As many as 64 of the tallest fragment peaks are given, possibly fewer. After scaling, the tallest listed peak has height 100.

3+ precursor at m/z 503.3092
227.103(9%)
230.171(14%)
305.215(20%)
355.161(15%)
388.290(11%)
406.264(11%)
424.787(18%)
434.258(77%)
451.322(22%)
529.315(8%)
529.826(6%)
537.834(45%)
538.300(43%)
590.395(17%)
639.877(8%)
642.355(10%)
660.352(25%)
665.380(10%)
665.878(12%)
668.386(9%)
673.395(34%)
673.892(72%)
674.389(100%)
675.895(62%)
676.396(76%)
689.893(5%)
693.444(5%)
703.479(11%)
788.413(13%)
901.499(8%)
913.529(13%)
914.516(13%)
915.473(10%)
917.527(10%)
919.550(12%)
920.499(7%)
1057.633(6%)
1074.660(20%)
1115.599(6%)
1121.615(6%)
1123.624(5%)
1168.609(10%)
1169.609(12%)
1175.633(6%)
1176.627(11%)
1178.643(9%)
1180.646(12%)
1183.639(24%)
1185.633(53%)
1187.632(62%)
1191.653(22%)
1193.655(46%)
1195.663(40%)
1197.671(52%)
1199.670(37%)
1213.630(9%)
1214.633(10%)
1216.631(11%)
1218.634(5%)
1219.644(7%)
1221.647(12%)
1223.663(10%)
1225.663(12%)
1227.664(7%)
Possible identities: {"(tmtpro)-EPEQLRK(tmtpro)": "firm, 98%"}
Elemental formula: C54[13C]14H116N14[15N]4O19; Monoisotopic mass: 1506.9015 Da; Error: +2.8 ppm; Explained intensity: 23%; Cleavages seen: 5 of 6; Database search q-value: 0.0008
Fragment ions:
227.103(9%) <n/a>
230.171(14%) <n/a>
305.215(20%) <intact tag>
355.161(15%) <internal-PEQ>
388.290(11%) <n/a>
406.264(11%) <a1>
424.787(18%) <y4 2+>
434.258(77%) <b1>
451.322(22%) <y1>
529.315(8%) <n/a>
529.826(6%) <n/a>
537.834(45%) <y6 2+>
538.300(43%) <n/a>
590.395(17%) <y2-NH3>
639.877(8%) <n/a>
642.355(10%) <n/a>
660.352(25%) <b3>
665.380(10%) <n/a>
665.878(12%) <n/a>
668.386(9%) <n/a>
673.395(34%) <n/a>
673.892(72%) <n/a>
674.389(100%) <n/a>
675.895(62%) <n/a>
676.396(76%) <n/a>
689.893(5%) <n/a>
693.444(5%) <n/a>
703.479(11%) <y3-NH3>
788.413(13%) <b4>
901.499(8%) <b5>
913.529(13%) <n/a>
914.516(13%) <n/a>
915.473(10%) <n/a>
917.527(10%) <n/a>
919.550(12%) <n/a>
920.499(7%) <n/a>
1057.633(6%) <y6-NH3>
1074.660(20%) <y6>
1115.599(6%) <n/a>
1121.615(6%) <n/a>
1123.624(5%) <n/a>
1168.609(10%) <n/a>
1169.609(12%) <n/a>
1175.633(6%) <n/a>
1176.627(11%) <n/a>
1178.643(9%) <n/a>
1180.646(12%) <n/a>
1183.639(24%) <n/a>
1185.633(53%) <n/a>
1187.632(62%) <n/a>
1191.653(22%) <n/a>
1193.655(46%) <n/a>
1195.663(40%) <n/a>
1197.671(52%) <n/a>
1199.670(37%) <n/a>
1213.630(9%) <n/a>
1214.633(10%) <n/a>
1216.631(11%) <n/a>
1218.634(5%) <n/a>
1219.644(7%) <n/a>
1221.647(12%) <n/a>
1223.663(10%) <n/a>
1225.663(12%) <n/a>
1227.664(7%) <n/a>

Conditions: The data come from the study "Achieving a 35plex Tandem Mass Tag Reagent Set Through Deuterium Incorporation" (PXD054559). Species of origin: Homo sapiens. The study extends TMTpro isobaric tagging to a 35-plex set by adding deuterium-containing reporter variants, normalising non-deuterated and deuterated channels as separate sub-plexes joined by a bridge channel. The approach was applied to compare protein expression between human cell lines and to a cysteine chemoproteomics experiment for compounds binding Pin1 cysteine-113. Conditions of this sample: material: cells. The digest was prepared with trypsin. The spectra were recorded with HCD fragmentation.